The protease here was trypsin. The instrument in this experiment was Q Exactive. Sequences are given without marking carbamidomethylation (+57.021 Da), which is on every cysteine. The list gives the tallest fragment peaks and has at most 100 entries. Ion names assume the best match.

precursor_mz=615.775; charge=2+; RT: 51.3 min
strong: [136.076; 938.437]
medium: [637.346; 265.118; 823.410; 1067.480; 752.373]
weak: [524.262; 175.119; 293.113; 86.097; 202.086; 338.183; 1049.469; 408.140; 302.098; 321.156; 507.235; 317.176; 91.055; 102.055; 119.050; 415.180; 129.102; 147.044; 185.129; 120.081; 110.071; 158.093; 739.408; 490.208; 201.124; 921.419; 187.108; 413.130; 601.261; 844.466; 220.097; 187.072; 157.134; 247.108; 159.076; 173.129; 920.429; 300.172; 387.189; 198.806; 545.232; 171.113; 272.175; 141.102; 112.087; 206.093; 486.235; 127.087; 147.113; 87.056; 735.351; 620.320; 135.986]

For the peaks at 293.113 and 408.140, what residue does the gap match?
Observed 115.027, residue mass 115.027, matched to aspartate (D).

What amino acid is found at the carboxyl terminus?
That is arginine (R).

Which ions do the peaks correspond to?
175.119 [y1]; 338.183 [y2]; 524.262 [y3]; 637.346 [y4]; 752.373 [y5]; 823.410 [y6]; 938.437 [y7]; 1067.480 [y8]; 293.113 [b2]; 408.140 [b3]; 158.093 [y1-NH3]; 321.156 [y2-NH3]; 507.235 [y3-NH3]; 620.320 [y4-NH3]; 735.351 [y5-NH3]; 920.429 [y7-H2O]; 921.419 [y7-NH3]; 1049.469 [y8-H2O]; 265.118 [a2]; 159.076 [int. DA-CO]; 187.072 [int. DA]; 272.175 [int. LW-CO]; 300.172 [int. LW]; 302.098 [int. DAD]; 415.180 [int. DADL]; 486.235 [int. ADLW]; 86.097 [L/I immonium]; 102.055 [E immonium]; 112.087 [R-NH3 immonium]; 136.076 [Y immonium]

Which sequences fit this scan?
YEDADLWYR
P(correct): 99%